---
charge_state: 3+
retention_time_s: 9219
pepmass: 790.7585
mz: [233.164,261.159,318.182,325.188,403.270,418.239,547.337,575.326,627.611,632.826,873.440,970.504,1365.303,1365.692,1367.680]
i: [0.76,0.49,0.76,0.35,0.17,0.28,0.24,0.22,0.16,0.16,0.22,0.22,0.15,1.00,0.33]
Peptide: FLGIPLNLHPTFFPVSGDTAAR - 90%
Modifications: none; Precursor mass error: +0.2 ppm; Protein match: 2-hydroxychromene-2-carboxylate isomerase (Rmet_2968, Q1LJ35); Location: 74-95; Observed mass: 2369.254 Da; Order not shown by the fragments: F1-L2, P5-H9, P10-F13, P14-D18, T19-R22
Peak identities:
233.164 a2
261.159 b2
318.182 b3
325.188 int. PLN
418.239 y4
575.326 int. PLNLH
873.440 y9
970.504 y18++
1365.692 y13

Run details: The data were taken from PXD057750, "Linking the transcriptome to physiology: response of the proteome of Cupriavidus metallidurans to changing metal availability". The sample was sourced from Cupriavidus metallidurans CH34. Experimental condition: medium: Tris-buffered mineral salt medium with sodium gluconate. Peptides were produced with trypsin as the protease. Mass spectrometer: Orbitrap Exploris 480. Fragmentation method: HCD.